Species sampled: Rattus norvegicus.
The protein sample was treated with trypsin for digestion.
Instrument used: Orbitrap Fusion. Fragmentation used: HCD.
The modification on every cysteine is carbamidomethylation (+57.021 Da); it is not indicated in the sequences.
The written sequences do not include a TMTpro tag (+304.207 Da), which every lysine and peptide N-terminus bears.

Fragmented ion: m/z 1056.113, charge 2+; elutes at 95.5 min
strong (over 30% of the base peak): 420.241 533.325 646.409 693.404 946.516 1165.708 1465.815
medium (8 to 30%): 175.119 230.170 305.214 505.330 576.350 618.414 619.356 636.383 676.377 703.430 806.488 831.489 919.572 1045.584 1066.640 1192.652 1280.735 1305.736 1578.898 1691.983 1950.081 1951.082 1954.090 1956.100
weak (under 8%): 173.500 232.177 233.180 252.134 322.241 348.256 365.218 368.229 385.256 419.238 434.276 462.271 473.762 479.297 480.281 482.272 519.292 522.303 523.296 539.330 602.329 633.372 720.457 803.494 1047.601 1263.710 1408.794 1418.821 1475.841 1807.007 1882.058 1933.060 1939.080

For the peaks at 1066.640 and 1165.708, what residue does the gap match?
Subtraction gives 99.068, which matches the residue mass of valine (V) (99.068).

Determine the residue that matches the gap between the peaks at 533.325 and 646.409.
That is a gap of 113.084, so it matches leucine or isoleucine (L/I) (residue mass 113.084).

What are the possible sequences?
DLLGQDVFLIGPPGPLR - confident, 99%

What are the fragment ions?
y1	175.119
int(GPP)	252.134
cleaved tag	305.214
int(IGPP)	365.218
y3-NH3	368.229
y3	385.256
b1	420.241
int(PPGPL)	462.271
a2	505.330
y5-NH3	522.303
b2	533.325
y5	539.330
a3	618.414
y6-NH3	619.356
y6	636.383
b3	646.409
y7-NH3	676.377
y7	693.404
b4	703.430
a5	803.494
y8	806.488
b5	831.489
y9	919.572
b6	946.516
b7	1045.584
p-NH3^2+	1047.601
y10	1066.640
y11	1165.708
b8	1192.652
y12-NH3	1263.710
y12	1280.735
b9	1305.736
y13	1408.794
b10	1418.821
y14	1465.815
b11	1475.841
y15	1578.898
y16	1691.983
b15-NH3	1807.007

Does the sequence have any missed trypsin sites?
Missed sites: 0.